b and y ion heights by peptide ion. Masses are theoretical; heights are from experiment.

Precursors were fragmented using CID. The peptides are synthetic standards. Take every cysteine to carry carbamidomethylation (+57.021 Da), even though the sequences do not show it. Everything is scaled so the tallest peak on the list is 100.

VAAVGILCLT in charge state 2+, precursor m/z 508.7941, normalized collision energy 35
171.113 10 b2
233.150 33 y2
242.150 11 b3
341.218 52 b4
393.180 100 y3
398.240 57 b5
619.348 10 y5
624.408 49 b7
676.370 31 y6
775.438 77 y7
784.439 40 b8
846.475 2 y8
897.523 67 b9
917.512 9 y9

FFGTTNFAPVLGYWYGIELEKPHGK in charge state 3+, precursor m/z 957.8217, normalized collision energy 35
295.144 18 b2
341.193 5 y3
352.166 16 b3
404.737 2 y7^2
438.246 41 y4
453.213 27 b4
469.259 4 y8^2
554.261 23 b5
554.311 23 y10^2
566.341 33 y5
635.843 10 y11^2
668.304 28 b6
695.383 23 y6
728.883 14 y12^2
808.468 38 y7
815.372 70 b7
886.409 75 b8
895.467 37 y15^2
937.510 100 y8
945.001 5 y16^2
983.462 2 b9
1050.594 11 y9
1082.531 8 b10
1107.616 54 y10
1195.615 13 b11
1217.609 2 b21^2
1252.636 20 b12
1266.136 3 b22^2
1270.679 32 y11
1362.695 11 y24^2
1363.176 11 b24^2
1415.699 10 b13
1456.758 20 y12
1601.779 4 b14
1619.822 13 y13
1676.843 12 y14
1764.842 2 b15
1821.864 1 b16
1888.996 1 y16
1934.948 2 b17
1986.048 5 y17

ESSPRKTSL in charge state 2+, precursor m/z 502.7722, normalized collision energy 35
217.082 2 b2
219.134 12 y2
279.138 1 b5^2
304.114 1 b3
320.182 2 y3
343.185 2 b6^2
351.219 14 y6^2
393.709 10 b7^2
394.735 33 y7^2
401.167 2 b4
437.225 49 b8^2
438.251 76 y8^2
448.277 6 y4
557.268 3 b5
604.378 3 y5
685.363 7 b6
701.430 19 y6
786.410 5 b7
788.462 8 y7
873.442 5 b8
875.495 100 y8

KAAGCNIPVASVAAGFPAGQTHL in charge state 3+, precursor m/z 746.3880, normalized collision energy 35
269.161 1 y2
271.176 1 b3
278.148 1 y5^2
328.198 1 b4
358.181 3 b7^2
362.193 2 y7^2
370.208 2 y3
435.727 4 y8^2
456.242 5 b9^2
488.229 8 b5
498.267 2 y4
555.289 6 y5
584.809 10 y12^2
584.811 10 b12^2
602.271 5 b6
620.329 33 b13^2
626.326 7 y6
628.325 8 y13^2
655.848 67 b14^2
663.844 5 y14^2
684.359 35 b15^2
713.378 4 y15^2
715.356 18 b7
723.378 100 y7
757.893 35 b16^2
761.904 4 y16^2
806.419 6 b17^2
812.408 38 b8
841.938 5 b18^2
870.447 33 y8
870.448 33 b19^2
875.468 2 y18^2
911.477 22 b9
927.468 75 y9
934.478 13 b20^2
955.483 3 y19^2
982.514 4 b10
998.505 28 y10
1019.512 2 y21^2
1053.531 33 b22^2
1055.031 20 y22^2
1069.542 21 y11
1069.546 21 b11
1168.611 2 y12
1168.614 2 b12
1239.651 2 b13
1255.643 1 y13
1310.688 1 b14
1326.680 1 y14
1367.710 1 b15
1514.778 1 b16

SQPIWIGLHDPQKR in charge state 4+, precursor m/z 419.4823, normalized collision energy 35
152.111 1 y2^2
175.119 1 y1
215.122 1 y5^3
216.098 9 b2
216.140 9 y3^2
264.666 8 y4^2
298.503 1 y7^3
303.214 1 y2
313.151 1 b3
317.510 1 y8^3
322.180 1 y5^2
355.205 1 y9^3
390.709 2 y6^2
426.235 1 b4
431.272 1 y3
447.251 1 y7^2
454.926 1 y11^3
475.762 6 y8^2
487.277 100 y12^3
516.785 1 b9^2
528.325 1 y4
529.963 1 y13^3
532.304 2 y9^2
574.298 3 b10^2
612.314 1 b5
622.825 1 b11^2
625.344 3 y10^2
643.352 1 y5
681.886 1 y11^2
686.854 1 b12^2
725.398 1 b6
730.412 1 y12^2
780.411 1 y6
782.420 1 b7
794.441 1 y13^2
893.495 1 y7
895.504 1 b8

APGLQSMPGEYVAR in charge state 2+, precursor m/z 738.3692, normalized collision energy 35
226.119 1 b3
246.156 1 y2
339.203 5 b4
345.224 1 y3
396.206 13 y7^2
461.726 1 y8^2
467.261 8 b5
505.242 1 y9^2
508.288 8 y4
554.293 3 b6
569.271 1 y10^2
625.814 1 y11^2
637.330 2 y5
654.324 1 y12^2
685.334 18 b7
694.352 6 y6
702.851 31 y13^2
782.387 1 b8
791.405 100 y7
839.408 1 b9
922.445 17 y8
968.451 3 b10
1009.477 44 y9
1131.514 1 b11
1137.536 24 y10
1230.582 2 b12
1250.620 2 y11
1301.620 1 b13
1307.641 6 y12
1404.694 1 y13

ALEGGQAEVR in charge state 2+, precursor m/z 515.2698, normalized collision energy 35
175.119 9 y1
185.128 37 b2
274.187 27 y2
301.666 1 y5^2
314.171 13 b3
330.177 1 y6^2
371.193 7 b4
403.230 22 y3
423.209 84 y8^2
428.214 4 b5
474.267 31 y4
479.751 14 y9^2
556.273 13 b6
602.326 9 y5
627.310 8 b7
659.347 25 y6
716.369 100 y7
756.352 16 b8
845.411 90 y8
855.421 12 b9

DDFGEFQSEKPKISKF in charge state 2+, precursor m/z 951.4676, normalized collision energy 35
294.181 2 y2
378.130 2 b3
381.213 9 y3
435.151 2 b4
494.297 5 y4
532.311 1 y9^2
564.194 8 b5
592.249 1 b10^2
596.340 3 y10^2
622.392 3 y5
669.874 11 y11^2
704.823 1 b12^2
711.262 7 b6
719.445 42 y6
734.396 3 y12^2
761.365 7 b13^2
762.906 11 y13^2
804.881 4 b14^2
836.441 100 y14^2
839.321 8 b7
847.540 25 y7
868.928 73 b15^2
893.954 52 y15^2
926.353 4 b8
976.583 5 y8
1055.395 9 b9
1063.615 23 y9
1183.490 3 b10
1191.673 7 y10
1280.543 1 b11
1338.742 12 y11
1408.638 6 b12
1467.784 1 y12
1521.722 10 b13
1524.806 2 y13
1608.754 3 b14
1671.874 1 y14

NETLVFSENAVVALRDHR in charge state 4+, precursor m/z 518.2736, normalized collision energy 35
175.119 7 y1
195.107 2 y4^3
214.106 1 y3^2
244.093 12 b2
256.481 2 y6^3
289.503 1 y7^3
292.157 2 y4^2
312.178 21 y2
322.526 6 y8^3
345.140 5 b3
346.205 5 y9^3
348.699 3 y5^2
384.217 15 y6^2
384.220 15 y10^3
433.751 38 y7^2
456.244 46 y12^3
458.225 12 b4
483.286 99 y8^2
505.267 100 y13^3
538.290 14 y14^3
557.293 38 b5
575.826 62 y10^2
575.985 62 y15^3
583.306 5 y4
609.667 43 y16^3
632.659 8 b17^3
640.347 44 y11^2
652.681 13 y17^3
683.863 42 y12^2
696.390 4 y5
704.361 24 b6
757.397 22 y13^2
767.427 3 y6
791.393 4 b7
806.931 8 y14^2
822.441 1 b15^2
863.473 3 y15^2
866.495 1 y7
879.955 1 b16^2
913.997 1 y16^2
920.436 3 b8
978.518 1 y17^2
1034.479 4 b9
1036.601 1 y9
1105.516 2 b10
1150.644 1 y10
1279.687 1 y11